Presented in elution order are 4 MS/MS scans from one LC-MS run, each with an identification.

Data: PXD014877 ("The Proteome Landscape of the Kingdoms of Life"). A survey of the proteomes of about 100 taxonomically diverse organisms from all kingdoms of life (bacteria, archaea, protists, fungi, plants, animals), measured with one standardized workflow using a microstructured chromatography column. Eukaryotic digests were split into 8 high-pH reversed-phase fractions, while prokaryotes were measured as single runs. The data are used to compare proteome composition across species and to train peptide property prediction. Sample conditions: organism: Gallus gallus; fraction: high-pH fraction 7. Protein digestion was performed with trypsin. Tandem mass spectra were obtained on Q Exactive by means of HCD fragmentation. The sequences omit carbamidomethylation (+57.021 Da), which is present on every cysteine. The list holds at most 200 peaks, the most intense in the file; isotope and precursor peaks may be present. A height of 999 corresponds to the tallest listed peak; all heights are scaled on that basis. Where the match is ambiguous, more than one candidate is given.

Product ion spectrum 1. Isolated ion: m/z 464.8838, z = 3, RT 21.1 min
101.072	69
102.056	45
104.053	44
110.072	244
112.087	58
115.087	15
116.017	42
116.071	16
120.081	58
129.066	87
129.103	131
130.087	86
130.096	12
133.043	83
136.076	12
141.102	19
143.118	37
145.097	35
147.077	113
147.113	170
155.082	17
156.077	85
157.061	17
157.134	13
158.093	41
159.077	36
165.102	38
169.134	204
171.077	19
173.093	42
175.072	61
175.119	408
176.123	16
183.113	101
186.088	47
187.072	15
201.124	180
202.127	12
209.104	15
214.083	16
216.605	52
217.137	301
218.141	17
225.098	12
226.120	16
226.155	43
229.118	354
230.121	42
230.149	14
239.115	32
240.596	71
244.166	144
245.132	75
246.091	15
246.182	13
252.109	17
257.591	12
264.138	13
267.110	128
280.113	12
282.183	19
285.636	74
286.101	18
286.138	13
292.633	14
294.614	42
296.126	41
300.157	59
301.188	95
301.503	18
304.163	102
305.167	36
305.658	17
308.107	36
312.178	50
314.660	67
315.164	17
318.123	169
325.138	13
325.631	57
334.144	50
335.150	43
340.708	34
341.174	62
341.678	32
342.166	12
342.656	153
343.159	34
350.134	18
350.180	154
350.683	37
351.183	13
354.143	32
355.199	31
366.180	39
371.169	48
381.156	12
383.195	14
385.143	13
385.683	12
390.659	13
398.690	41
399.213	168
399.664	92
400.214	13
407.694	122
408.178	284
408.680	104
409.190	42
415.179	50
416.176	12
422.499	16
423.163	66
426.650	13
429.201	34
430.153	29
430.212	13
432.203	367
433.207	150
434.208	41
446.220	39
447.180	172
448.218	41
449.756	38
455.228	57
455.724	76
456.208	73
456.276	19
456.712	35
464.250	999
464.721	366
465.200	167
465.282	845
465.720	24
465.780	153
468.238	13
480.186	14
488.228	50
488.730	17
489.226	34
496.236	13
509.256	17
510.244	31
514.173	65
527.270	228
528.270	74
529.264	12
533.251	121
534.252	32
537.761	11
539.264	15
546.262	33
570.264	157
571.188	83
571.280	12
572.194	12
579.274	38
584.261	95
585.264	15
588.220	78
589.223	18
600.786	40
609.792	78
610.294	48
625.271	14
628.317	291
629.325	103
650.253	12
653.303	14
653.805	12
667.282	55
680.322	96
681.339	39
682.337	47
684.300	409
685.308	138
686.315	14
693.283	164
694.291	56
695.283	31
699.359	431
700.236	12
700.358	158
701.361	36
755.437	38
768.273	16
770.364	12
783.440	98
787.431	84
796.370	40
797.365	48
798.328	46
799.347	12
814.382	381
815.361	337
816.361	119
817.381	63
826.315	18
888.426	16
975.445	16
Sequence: SSGSVSAHTSSTER
Estimated confidence: 99%
Runners-up: nothing close
PTMs: none | Measured neutral mass: 1391.630 Da
Marked peaks:
* 175.119 = y_1
* 814.382 = b_9
* 110.072 = imm H
* 407.694 = b_9²⁺
* 147.077 = a_2
* 304.163 = y_2
* 680.322 = y_6
* 609.792 = y_12²⁺
* 817.381 = y_7
* 175.072 = b_2
* 112.087 = imm R-NH3
* 488.228 = y_9²⁺
* 610.294 = y_12²⁺ isotope
* 102.056 = imm E
* 409.190 = y_7²⁺
* 158.093 = y_1-NH3
* 398.690 = b_9-H2O²⁺
* 796.370 = b_9-H2O
* 600.786 = y_12-H2O²⁺
* 579.274 = y_5
* 305.167 = y_2 isotope
* 488.730 = y_9²⁺ isotope
* 157.061 = b_2-H2O
* 975.445 = y_9
* 214.083 = b_3-H2O
* 176.123 = y_1 isotope
* 888.426 = y_8
* 653.303 = y_13²⁺
* 653.805 = y_13²⁺ isotope
* 537.761 = y_10²⁺
Probably co-isolated: LDATQSHR, 2+, precursor 464.24. Ions: b_2 229.118, b_3 300.157, y_2 312.178, y_3 399.213, y_4 527.270, b_5 529.264, y_5 628.317, y_6 699.359

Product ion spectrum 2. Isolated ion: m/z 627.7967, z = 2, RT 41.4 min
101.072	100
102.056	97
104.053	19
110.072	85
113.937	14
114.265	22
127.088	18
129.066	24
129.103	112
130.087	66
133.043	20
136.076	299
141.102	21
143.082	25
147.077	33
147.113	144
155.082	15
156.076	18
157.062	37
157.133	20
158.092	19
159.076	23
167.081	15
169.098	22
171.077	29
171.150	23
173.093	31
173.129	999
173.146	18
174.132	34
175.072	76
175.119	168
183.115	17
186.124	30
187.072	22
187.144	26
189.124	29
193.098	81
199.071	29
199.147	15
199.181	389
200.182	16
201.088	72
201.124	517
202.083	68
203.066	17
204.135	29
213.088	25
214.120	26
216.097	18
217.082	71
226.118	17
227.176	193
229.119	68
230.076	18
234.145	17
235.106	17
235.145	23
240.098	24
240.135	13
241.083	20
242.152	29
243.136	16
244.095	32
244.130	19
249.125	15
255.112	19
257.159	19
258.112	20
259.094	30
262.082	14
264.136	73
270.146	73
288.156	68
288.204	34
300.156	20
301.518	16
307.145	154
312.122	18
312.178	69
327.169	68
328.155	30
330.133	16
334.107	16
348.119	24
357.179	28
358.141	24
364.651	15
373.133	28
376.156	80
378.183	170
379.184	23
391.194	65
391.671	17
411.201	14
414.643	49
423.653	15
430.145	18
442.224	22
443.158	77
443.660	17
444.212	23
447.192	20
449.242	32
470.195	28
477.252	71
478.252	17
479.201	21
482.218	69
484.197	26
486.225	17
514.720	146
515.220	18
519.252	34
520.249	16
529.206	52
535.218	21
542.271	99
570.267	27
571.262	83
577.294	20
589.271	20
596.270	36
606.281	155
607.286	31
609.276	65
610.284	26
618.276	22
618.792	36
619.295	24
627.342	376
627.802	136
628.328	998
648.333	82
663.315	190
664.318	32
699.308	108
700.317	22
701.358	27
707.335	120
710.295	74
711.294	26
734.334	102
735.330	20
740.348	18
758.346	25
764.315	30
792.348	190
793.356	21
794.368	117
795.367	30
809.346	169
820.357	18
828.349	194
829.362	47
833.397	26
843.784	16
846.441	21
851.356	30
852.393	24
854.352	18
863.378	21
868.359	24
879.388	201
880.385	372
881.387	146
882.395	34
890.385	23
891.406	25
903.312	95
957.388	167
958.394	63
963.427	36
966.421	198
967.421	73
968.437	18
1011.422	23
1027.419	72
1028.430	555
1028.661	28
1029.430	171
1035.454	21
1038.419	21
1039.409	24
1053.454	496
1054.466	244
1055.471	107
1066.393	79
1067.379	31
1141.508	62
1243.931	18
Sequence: LLAEEEEEHR
Estimated confidence: 90%
Runners-up: nothing close
PTMs: none | Measured neutral mass: 1253.579 Da
Marked peaks:
* 1028.430 = y_8
* 199.181 = a_2
* 828.349 = y_6
* 227.176 = b_2
* 1029.430 = y_8 isotope
* 175.119 = y_1
* 957.388 = y_7
* 514.720 = y_8²⁺
* 627.802 = p²⁺
* 699.308 = y_5
* 102.056 = imm E
* 110.072 = imm H
* 571.262 = y_9²⁺
* 312.178 = y_2
* 958.394 = y_7 isotope
* 1141.508 = y_9
* 618.792 = p-H2O²⁺
* 470.195 = y_7-H2O²⁺
* 570.267 = y_4
* 619.295 = p-H2O²⁺ isotope
* 700.317 = y_5 isotope
* 479.201 = y_7²⁺
* 158.092 = y_1-NH3
* 515.220 = y_8²⁺ isotope
* 312.122 = AEE-H2O internal
* 200.182 = a_2 isotope
* 330.133 = AEE internal

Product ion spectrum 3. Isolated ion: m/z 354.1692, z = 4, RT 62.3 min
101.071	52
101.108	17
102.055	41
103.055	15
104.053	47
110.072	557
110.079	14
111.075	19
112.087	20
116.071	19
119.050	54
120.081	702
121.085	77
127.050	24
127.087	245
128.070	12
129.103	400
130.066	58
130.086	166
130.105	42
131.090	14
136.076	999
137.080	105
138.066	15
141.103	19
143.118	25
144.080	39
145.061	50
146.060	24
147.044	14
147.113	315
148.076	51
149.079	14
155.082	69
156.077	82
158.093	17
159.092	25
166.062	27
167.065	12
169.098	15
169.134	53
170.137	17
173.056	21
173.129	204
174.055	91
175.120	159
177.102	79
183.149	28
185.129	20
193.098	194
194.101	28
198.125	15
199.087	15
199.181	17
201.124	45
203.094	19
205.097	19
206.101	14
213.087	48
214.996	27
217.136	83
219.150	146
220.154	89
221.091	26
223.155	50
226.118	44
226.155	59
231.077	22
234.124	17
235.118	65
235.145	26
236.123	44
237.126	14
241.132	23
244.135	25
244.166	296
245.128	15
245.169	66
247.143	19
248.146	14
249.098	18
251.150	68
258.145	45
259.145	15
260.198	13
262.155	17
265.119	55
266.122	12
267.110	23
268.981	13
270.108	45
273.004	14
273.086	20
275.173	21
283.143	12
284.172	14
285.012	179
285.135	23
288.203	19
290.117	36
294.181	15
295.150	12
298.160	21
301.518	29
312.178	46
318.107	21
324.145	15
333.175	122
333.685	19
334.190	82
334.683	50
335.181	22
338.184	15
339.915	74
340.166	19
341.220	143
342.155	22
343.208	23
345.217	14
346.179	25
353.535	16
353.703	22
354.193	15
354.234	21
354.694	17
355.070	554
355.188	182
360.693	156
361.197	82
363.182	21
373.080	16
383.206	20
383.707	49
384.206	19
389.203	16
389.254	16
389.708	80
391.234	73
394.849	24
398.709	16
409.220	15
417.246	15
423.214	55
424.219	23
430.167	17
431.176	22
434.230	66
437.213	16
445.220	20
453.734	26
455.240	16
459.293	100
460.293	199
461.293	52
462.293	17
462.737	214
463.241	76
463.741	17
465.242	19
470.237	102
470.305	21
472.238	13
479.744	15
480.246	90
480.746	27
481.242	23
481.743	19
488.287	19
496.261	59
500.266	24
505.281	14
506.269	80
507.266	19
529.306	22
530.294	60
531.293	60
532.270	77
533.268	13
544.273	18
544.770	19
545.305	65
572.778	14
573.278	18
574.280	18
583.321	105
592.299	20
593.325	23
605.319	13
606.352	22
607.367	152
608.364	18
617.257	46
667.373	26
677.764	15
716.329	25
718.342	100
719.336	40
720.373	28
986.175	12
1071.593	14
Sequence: GPDGYGFHLHGEK
Estimated confidence: 99%
Runners-up: nothing close
PTMs: none | Measured neutral mass: 1412.648 Da
Marked peaks:
* 136.076 = imm Y
* 120.081 = imm F
* 110.072 = imm H
* 129.103 = y_1-H2O
* 147.113 = y_1
* 127.087 = a_2
* 462.737 = y_8²⁺
* 193.098 = GY-CO internal
* 130.086 = y_1-NH3
* 360.693 = y_6²⁺
* 333.175 = y_3
* 583.321 = y_5
* 137.080 = imm Y isotope
* 470.237 = y_4
* 361.197 = y_6²⁺ isotope
* 177.102 = GF-CO internal
* 121.085 = imm F isotope
* 463.241 = y_8²⁺ isotope
* 339.915 = y_12⁴⁺
* 155.082 = b_2
* 251.150 = HL internal
* 434.230 = y_7²⁺
* 130.066 = y_2-NH3²⁺
* 145.061 = DG-CO internal
* 223.155 = HL-CO internal
* 213.087 = PD internal
* 270.108 = b_3
* 258.145 = y_2-H2O
* 130.105 = y_1-H2O isotope
* 102.055 = imm E
* 720.373 = y_6
* 194.101 = GY-CO internal isotope
* 221.091 = GY internal
* 453.734 = y_8-H2O²⁺
* 285.135 = FH internal
* 342.155 = GFH internal
* 173.056 = DG internal
* 363.182 = y_9³⁺
* 340.166 = y_12⁴⁺ isotope
* 544.770 = y_9²⁺ isotope
* 205.097 = GF internal
* 111.075 = imm H isotope
* 573.278 = y_10²⁺ isotope
* 544.273 = y_9²⁺
* 463.741 = y_8²⁺ 2nd isotope
* 101.108 = imm K
* 437.213 = LHGE internal
* 455.240 = GFHL internal
* 259.145 = y_2-H2O isotope
* 131.090 = y_1-NH3 isotope
* 572.778 = y_10²⁺

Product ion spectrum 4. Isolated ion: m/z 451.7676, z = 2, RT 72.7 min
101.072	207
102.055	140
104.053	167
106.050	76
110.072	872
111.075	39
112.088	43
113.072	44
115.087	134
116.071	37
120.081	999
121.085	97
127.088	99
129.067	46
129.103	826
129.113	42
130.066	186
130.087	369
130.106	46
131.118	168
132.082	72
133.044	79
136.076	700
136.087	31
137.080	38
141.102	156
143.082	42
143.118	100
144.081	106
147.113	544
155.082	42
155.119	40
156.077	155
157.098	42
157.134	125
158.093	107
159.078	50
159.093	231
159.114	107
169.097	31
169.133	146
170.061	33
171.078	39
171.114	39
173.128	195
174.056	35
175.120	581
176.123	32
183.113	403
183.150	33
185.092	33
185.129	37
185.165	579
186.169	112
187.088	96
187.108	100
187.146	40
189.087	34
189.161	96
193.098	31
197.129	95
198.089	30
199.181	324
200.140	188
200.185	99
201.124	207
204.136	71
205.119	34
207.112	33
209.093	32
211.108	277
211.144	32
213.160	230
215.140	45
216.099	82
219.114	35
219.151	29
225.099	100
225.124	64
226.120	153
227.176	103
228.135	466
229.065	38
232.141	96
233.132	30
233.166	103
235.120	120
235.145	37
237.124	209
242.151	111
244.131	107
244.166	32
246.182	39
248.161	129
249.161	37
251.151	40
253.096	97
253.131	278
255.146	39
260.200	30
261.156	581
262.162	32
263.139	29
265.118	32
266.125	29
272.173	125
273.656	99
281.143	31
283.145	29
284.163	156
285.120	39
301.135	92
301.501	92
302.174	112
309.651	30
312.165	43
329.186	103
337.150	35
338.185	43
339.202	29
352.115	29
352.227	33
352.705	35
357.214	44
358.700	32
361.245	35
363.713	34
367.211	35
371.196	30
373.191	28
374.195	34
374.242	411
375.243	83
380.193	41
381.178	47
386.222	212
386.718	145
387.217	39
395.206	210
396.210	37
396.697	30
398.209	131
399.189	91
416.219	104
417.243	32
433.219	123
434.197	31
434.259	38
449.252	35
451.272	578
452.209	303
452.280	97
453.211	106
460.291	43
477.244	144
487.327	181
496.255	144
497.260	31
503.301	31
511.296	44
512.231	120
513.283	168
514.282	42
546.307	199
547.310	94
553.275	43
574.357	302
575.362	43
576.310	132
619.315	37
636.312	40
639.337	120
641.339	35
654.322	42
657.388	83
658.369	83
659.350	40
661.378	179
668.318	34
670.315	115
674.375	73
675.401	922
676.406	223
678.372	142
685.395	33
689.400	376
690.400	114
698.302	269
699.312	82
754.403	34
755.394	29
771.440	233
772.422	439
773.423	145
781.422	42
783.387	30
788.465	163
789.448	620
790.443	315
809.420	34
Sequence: LNTSILNK
Estimated confidence: 99%
Runners-up: nothing close
PTMs: none | Measured neutral mass: 901.521 Da
Marked peaks:
* 675.401 = y_6
* 129.103 = y_1-H2O
* 789.448 = y_7
* 261.156 = y_2
* 147.113 = y_1
* 228.135 = b_2
* 772.422 = y_7-NH3
* 374.242 = y_3
* 130.087 = y_1-NH3
* 574.357 = y_5
* 211.108 = b_2-NH3
* 771.440 = y_7-H2O
* 676.406 = y_6 isotope
* 386.222 = y_7-H2O²⁺
* 200.140 = a_2
* 487.327 = y_4
* 284.163 = TSI-H2O internal
* 773.423 = y_7-NH3 isotope
* 386.718 = y_7-NH3²⁺
* 398.209 = b_4-H2O
* 302.174 = TSI internal
* 244.131 = y_2-NH3
* 416.219 = b_4
* 329.186 = b_3
* 399.189 = b_4-NH3
* 375.243 = y_3 isotope
* 657.388 = y_6-H2O
* 357.214 = y_3-NH3
* 511.296 = b_5-H2O
* 575.362 = y_5 isotope
* 387.217 = y_7-NH3²⁺ isotope
* 262.162 = y_2 isotope
* 244.166 = y_4²⁺